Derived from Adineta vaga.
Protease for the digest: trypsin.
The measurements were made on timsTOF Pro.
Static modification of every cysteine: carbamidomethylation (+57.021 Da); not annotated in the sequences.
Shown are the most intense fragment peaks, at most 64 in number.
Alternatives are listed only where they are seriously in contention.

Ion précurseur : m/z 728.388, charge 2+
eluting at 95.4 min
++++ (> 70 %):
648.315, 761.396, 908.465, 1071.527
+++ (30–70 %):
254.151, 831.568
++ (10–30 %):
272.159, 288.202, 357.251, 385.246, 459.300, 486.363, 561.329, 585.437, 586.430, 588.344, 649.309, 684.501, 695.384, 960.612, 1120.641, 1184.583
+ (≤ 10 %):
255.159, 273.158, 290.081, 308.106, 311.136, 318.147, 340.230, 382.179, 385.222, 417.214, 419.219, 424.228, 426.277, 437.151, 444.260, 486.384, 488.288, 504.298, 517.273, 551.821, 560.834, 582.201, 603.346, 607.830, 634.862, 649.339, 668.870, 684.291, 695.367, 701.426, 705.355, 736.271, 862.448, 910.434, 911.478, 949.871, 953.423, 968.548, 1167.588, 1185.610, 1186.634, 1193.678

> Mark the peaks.
254.151 -> b(3)-H2O | 272.159 -> b(3) | 288.202 -> y(2) | 311.136 -> int YF | 357.251 -> a(4) | 385.222 -> y(3)-H2O | 385.246 -> b(4) | 517.273 -> y(4) | 648.315 -> y(5) | 695.384 -> b(6) | 761.396 -> y(6) | 908.465 -> y(7) | 1071.527 -> y(8) | 1167.588 -> y(9)-NH3

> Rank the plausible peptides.
ASLLYFIMNDLR
Confidence: 0.99

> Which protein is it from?
AAA+ ATPase domain-containing protein (EDS130_LOCUS31296, A0A815EEB3, Adineta ricciae), residues 3699 to 3710; number of other genes with the same peptide: 10.

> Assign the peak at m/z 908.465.
The peak at m/z 908.465 is the ion y(7), which here means the last 7 residues (FIMNDLR), charge 1+.